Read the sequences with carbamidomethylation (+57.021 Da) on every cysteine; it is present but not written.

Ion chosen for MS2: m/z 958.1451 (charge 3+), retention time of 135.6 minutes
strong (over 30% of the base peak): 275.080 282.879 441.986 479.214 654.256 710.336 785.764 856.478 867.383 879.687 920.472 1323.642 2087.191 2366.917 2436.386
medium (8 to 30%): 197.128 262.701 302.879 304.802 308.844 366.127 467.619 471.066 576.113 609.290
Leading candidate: NCPEAVICIIANPVNSTVPITSEVM[Oxidation]K
Assignment confidence: about even
Precursor neutral mass: 2871.413 Da
Fragment ions: [(275.080, "b2"), (609.290, "y5"), (654.256, "b6-NH3"), (710.336, "y6"), (856.478, "y8-CH4SO"), (920.472, "y8")]
Likely interfering peptide: DSYLILETLPTEYDSR, 2+, precursor 957.97. Ions: b3 366.127, b4 479.214, y7 867.383, y11 1323.642

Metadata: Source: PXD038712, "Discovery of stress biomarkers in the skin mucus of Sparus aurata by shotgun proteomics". The material is from Sparus aurata. Enzyme used for proteolysis: trypsin. Data were collected on Q Exactive.